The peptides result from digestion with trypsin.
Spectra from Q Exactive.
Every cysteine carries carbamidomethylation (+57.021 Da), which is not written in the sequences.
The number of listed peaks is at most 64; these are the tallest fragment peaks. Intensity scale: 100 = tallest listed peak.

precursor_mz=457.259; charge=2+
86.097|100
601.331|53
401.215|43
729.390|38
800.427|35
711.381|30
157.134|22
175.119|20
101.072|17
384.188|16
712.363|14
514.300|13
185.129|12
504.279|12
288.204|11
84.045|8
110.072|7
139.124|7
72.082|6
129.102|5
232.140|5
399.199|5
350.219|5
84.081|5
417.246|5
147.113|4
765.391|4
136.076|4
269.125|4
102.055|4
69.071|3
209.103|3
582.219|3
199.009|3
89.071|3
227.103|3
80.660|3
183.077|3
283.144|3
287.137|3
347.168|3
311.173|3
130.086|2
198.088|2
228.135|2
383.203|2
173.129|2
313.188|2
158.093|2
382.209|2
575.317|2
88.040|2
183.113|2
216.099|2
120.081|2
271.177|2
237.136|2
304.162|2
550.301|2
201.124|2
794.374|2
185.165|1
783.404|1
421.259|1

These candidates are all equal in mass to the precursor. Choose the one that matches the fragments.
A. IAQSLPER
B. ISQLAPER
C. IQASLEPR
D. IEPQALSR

Answer: A
b and y ions matched: 9 for A, 5 for B, 6 for C and 2 for D.

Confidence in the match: 0.99
Fragment annotation:
E-H2O immonium	84.045
L/I immonium	86.097
Q immonium	101.072
E immonium	102.055
a2	157.134
y1-NH3	158.093
int SL-CO	173.129
y1	175.119
int SL-H2O	183.113
b2	185.129
int QS-H2O	198.088
int SL	201.124
int QS	216.099
int PE	227.103
y2-NH3	287.137
y2	304.162
b3	313.188
b4-H2O	382.209
y3-H2O	383.203
y3-NH3	384.188
y3	401.215
y4	514.300
y5	601.331
y6-H2O	711.381
y6-NH3	712.363
y6	729.390
y7-NH3	783.404
y7	800.427